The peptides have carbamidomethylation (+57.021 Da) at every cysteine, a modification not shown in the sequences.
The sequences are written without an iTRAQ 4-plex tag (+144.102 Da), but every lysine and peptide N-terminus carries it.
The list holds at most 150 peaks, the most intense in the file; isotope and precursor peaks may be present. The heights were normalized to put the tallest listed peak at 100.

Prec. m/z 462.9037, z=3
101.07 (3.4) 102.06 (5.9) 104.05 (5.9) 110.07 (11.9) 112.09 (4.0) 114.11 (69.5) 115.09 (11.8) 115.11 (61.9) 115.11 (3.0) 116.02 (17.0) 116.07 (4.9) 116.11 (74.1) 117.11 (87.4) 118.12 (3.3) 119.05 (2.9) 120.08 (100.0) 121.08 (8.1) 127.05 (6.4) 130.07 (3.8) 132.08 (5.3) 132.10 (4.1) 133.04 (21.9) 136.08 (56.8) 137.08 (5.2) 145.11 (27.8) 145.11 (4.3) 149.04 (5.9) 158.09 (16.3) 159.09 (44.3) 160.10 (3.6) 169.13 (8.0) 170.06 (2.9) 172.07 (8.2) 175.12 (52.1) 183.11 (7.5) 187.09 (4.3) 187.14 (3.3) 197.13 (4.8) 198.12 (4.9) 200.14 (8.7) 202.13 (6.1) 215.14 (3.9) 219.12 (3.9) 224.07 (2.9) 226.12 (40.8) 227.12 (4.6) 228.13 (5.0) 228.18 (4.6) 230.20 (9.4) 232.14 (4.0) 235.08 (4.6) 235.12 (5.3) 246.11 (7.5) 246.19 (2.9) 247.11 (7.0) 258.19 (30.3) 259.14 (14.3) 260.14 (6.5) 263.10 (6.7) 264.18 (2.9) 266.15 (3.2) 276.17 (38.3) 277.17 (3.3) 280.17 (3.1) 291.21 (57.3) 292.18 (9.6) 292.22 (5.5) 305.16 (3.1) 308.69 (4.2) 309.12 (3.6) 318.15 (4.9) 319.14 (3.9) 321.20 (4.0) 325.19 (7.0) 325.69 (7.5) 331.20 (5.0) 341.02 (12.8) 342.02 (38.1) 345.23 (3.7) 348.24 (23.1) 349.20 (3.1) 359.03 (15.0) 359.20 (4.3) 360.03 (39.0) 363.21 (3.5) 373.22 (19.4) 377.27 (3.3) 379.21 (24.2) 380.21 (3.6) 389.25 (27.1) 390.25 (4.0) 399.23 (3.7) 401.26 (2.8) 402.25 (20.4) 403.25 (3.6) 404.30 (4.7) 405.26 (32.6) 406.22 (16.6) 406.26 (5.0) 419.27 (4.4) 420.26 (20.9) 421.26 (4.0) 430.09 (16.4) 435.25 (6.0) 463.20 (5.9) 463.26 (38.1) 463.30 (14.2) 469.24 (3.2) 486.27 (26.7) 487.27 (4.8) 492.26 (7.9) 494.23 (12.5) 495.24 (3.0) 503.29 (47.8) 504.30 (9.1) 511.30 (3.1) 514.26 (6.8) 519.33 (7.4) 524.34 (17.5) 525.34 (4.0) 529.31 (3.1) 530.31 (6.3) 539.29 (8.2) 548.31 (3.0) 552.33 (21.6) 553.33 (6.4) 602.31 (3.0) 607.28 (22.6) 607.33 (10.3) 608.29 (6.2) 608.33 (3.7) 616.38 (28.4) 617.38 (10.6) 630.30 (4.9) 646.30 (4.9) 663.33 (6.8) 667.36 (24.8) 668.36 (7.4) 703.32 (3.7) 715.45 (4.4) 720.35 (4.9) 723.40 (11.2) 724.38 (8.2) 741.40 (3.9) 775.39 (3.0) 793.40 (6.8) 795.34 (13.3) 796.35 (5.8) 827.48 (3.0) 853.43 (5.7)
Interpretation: LFFDGCNLTR
Reliability: 0.99
PTMs: only the fixed ones
Mass error: +0.7 ppm
Share of listed intensity explained: 46%
Bonds covered: 9 of 9
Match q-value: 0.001
Protein match: UbiE1 (Tmt1a, Q1XG79)
Annotated peaks: 175.12 [y1], 276.17 [y2], 389.25 [y3], 503.29 [y4], 663.33 [y5], 720.35 [y6], 258.19 [b1], 405.26 [b2], 552.33 [b3], 667.36 [b4], 724.38 [b5], 158.09 [y1-NH3], 259.14 [y2-NH3], 486.27 [y4-NH3], 646.30 [y5-NH3], 703.32 [y6-NH3], 230.20 [a1], 377.27 [a2], 524.34 [a3], 112.09 [immonium R-NH3], 120.08 [immonium F], 133.04 [immonium C(cam)], 145.11 [intact tag], 114.11 [reporter ion], 115.11 [reporter ion], 115.11 [reporter ion], 116.11 [reporter ion], 117.11 [reporter ion], 118.12 [reporter ion iso1], 121.08 [immonium F iso1], 277.17 [y2 iso1], 390.25 [y3 iso1], 406.26 [b2 iso1], 487.27 [y4-NH3 iso1], 504.30 [y4 iso1], 525.34 [a3 iso1], 553.33 [b3 iso1], 668.36 [b4 iso1]

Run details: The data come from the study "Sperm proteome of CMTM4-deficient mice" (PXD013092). The sample was obtained from Mus musculus. Sample conditions: material: sperm; itraq mix: Cmtm4 knockout and wild type. The proteins had been digested by trypsin. Which instrument? Q Exactive.